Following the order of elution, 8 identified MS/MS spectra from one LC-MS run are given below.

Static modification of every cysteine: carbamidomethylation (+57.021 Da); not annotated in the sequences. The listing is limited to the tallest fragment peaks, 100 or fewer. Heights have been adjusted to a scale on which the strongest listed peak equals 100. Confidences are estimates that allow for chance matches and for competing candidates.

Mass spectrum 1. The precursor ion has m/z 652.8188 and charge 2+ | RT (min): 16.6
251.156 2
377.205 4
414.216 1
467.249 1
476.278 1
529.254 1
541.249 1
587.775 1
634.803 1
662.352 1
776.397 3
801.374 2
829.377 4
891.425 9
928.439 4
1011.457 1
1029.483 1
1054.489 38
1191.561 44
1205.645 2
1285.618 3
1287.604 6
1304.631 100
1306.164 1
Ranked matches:
* IHYDNWVTEK (confidence 0.99)
Identified fragments:
377.205	y3
476.278	y4
662.352	y5
776.397	y6
891.425	y7
1054.489	y8
414.216	b3
928.439	b7
1029.483	b8
1304.631	parent

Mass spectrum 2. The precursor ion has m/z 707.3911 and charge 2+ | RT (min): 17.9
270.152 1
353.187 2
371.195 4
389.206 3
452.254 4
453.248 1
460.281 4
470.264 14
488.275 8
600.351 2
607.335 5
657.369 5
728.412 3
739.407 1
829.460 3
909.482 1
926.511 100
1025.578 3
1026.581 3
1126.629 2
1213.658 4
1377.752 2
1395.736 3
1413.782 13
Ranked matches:
* TVSTVPTAGPASGIR (confidence 0.99)
Identified fragments:
600.351	y6
657.369	y7
728.412	y8
829.460	y9
926.511	y10
1025.578	y11
1126.629	y12
1213.658	y13
607.335	y13^2
389.206	b4
488.275	b5
909.482	y10-NH3
371.195	b4-H2O
470.264	b5-H2O
739.407	b8-H2O
460.281	a5
1413.782	parent

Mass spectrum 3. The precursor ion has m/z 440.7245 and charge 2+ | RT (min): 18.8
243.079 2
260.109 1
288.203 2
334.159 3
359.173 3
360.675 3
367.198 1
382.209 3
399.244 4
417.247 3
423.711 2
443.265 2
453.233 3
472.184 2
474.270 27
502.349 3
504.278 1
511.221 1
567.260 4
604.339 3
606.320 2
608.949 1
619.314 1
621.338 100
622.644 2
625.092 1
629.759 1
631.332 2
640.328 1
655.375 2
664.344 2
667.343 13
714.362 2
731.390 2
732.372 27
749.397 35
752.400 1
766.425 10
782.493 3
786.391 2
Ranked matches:
* MQFGEIR (confidence 0.99)
Identified fragments:
288.203	y2
417.247	y3
474.270	y4
621.338	y5
749.397	y6
260.109	b2
731.390	y6-H2O
732.372	y6-NH3
243.079	b2-NH3

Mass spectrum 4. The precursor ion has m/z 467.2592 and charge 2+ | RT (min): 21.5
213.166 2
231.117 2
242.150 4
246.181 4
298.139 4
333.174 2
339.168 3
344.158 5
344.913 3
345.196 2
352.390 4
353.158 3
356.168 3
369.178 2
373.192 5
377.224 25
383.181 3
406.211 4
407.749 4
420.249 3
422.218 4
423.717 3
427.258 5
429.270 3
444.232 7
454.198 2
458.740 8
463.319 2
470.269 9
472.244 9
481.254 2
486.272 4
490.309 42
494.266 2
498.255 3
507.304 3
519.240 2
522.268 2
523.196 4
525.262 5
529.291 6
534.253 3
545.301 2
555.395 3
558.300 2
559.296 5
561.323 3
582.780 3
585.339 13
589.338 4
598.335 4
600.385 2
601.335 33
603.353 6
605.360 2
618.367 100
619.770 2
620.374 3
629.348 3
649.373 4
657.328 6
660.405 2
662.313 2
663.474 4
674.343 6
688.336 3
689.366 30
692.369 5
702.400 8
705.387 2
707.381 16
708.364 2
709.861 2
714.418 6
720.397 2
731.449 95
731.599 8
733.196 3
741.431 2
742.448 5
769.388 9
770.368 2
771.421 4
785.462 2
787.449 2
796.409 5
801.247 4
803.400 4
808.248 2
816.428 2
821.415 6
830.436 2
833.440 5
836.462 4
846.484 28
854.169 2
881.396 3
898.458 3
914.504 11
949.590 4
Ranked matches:
* SDIQLMVK (confidence 0.99)
Identified fragments:
246.181	y2
377.224	y3
490.309	y4
618.367	y5
731.449	y6
846.484	y7
688.336	b6
601.335	y5-NH3
714.418	y6-NH3
298.139	b3-H2O
769.388	b7-H2O
770.368	b7-NH3
458.740	parent-NH3^2
231.117	internal MV
242.150	internal IQ
373.192	internal QLM

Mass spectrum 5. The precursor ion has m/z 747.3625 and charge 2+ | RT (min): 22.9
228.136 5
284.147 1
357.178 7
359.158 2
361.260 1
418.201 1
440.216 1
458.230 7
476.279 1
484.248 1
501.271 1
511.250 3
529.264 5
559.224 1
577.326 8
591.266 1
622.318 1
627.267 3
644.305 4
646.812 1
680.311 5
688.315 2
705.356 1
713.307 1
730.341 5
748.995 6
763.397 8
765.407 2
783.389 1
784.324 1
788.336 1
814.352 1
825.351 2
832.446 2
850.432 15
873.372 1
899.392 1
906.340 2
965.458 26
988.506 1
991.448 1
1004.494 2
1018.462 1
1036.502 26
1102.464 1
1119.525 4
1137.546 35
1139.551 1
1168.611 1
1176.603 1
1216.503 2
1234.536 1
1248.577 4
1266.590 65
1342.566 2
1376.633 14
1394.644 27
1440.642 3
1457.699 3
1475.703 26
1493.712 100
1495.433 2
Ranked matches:
* VQETADSWTDTIK (confidence 0.99)
Identified fragments:
476.279	y4
577.326	y5
763.397	y6
850.432	y7
965.458	y8
1036.502	y9
1137.546	y10
1266.590	y11
1394.644	y12
228.136	b2
357.178	b3
458.230	b4
529.264	b5
1018.462	b9
1234.536	b11
1119.525	y10-H2O
1248.577	y11-H2O
1376.633	y12-H2O
440.216	b4-H2O
511.250	b5-H2O
627.267	b6-NH3
713.307	b7-H2O
899.392	b8-H2O
1216.503	b11-H2O
501.271	a5
1493.712	parent
359.158	internal QET

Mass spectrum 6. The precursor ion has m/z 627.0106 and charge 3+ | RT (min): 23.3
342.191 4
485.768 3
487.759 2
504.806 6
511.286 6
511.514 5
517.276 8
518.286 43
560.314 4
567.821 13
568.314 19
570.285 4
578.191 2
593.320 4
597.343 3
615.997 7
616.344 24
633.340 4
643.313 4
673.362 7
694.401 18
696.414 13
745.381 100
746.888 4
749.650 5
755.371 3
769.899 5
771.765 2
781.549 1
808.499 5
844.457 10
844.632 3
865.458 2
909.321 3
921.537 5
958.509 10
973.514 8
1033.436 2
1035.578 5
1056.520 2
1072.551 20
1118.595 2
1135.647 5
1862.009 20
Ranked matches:
* RLPNNVLNNVEVSPASR (confidence 0.90)
Identified fragments:
517.276	y5
616.344	y6
745.381	y7
844.457	y8
958.509	y9
1072.551	y10
593.320	y11^2
694.401	b6
921.537	b8
1035.578	b9
518.286	b9^2
567.821	b10^2
673.362	b12-NH3^2

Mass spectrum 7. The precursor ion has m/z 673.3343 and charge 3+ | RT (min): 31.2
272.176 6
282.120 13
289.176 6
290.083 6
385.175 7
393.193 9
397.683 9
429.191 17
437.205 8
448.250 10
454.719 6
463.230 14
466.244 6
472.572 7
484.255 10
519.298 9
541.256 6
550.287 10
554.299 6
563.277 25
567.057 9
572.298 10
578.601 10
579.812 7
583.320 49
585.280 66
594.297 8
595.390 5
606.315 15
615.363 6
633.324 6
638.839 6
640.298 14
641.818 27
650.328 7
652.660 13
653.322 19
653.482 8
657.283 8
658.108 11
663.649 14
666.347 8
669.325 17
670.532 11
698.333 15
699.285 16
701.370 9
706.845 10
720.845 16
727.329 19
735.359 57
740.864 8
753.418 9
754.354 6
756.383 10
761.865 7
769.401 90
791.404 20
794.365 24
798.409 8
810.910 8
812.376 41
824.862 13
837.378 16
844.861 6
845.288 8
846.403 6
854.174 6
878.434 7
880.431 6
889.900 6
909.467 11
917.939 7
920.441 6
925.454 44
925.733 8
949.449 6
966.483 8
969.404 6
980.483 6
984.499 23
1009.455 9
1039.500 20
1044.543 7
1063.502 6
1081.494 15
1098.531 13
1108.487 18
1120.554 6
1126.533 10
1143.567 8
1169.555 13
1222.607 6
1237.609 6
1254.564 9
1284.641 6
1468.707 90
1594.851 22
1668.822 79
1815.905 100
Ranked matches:
* TTFSIWLCEQHNIVNR (confidence 0.90)
Identified fragments:
615.363	y5
1169.555	y9
585.280	y9^2
641.818	y10^2
1468.707	y11
791.404	y12^2
1668.822	y13
1815.905	y14
437.205	b4
550.287	b5

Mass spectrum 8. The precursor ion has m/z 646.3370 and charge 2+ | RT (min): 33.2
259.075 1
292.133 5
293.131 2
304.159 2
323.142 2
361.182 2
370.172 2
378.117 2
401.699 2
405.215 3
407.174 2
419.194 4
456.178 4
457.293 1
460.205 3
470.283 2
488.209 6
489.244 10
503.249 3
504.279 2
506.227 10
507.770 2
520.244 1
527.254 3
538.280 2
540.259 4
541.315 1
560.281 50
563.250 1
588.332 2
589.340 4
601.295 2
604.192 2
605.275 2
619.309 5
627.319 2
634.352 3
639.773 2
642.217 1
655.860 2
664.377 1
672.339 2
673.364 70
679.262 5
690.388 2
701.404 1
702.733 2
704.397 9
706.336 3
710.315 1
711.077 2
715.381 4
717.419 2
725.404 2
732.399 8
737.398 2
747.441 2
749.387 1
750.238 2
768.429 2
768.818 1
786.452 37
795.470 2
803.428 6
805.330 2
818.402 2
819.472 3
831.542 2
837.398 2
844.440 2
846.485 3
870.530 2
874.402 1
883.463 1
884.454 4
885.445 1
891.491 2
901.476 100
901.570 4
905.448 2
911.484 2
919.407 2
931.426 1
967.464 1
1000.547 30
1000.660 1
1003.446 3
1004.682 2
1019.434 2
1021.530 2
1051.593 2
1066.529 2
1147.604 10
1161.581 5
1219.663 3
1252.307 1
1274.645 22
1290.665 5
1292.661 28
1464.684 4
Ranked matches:
* SGFVDLLAQDAR (confidence 0.99)
Identified fragments:
361.182	y3
489.244	y4
560.281	y5
673.364	y6
786.452	y7
901.476	y8
1000.547	y9
1147.604	y10
292.133	b3
506.227	b5
619.309	b6
732.399	b7
803.428	b8
768.429	y7-H2O
883.463	y8-H2O
884.454	y8-NH3
488.209	b5-H2O
601.295	b6-H2O
704.397	a7
419.194	internal GFVD

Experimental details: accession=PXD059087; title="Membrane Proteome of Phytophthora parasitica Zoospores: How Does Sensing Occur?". organism=Phytophthora nicotianae. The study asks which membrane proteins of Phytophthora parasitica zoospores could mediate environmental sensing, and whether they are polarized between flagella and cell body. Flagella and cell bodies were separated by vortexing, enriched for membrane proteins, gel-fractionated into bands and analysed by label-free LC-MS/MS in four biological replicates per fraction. Experimental condition: material: zoospore flagella membrane fraction; time: zoospore stage; medium: V8 liquid medium, then 2% water agar for 7 days, zoospores released in water; extract: membrane-enriched (Mem-PER), SDS-PAGE gel band in-gel tryptic digest. The protein sample was treated with trypsin for digestion. Run on timsTOF Pro.